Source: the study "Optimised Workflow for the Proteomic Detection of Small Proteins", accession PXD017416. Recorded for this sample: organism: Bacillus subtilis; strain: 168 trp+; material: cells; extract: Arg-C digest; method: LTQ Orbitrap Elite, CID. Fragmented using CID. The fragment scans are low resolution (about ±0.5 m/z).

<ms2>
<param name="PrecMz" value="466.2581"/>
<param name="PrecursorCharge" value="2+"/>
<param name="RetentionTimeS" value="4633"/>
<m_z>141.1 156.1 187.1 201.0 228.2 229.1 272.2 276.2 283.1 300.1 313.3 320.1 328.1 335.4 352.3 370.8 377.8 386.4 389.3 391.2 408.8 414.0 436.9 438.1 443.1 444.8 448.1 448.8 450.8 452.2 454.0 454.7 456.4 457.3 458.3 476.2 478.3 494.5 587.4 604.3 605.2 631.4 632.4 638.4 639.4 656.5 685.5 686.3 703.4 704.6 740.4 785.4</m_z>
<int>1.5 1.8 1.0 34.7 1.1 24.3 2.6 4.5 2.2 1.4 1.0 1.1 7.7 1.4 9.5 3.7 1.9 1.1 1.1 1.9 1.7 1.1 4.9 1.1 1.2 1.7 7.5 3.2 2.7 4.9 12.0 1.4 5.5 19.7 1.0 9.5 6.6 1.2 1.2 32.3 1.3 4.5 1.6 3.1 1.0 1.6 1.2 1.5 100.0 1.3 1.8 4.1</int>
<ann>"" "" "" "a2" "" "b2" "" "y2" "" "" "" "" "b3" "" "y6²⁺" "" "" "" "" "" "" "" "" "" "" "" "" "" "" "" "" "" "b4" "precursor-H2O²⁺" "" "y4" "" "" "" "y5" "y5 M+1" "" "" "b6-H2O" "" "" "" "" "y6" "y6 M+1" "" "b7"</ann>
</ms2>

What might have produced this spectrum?
DIVQSLEK
Est. probability: 0.99
Lower-ranked matches: none

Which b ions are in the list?
b2, b3, b4 and b7.

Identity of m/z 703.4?
What appears at m/z 703.4 is y6, namely the last 6 residues (VQSLEK), charge 1+.

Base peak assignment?
m/z 703.4 is assigned as y6, that is, the last 6 residues (VQSLEK), charge 1+.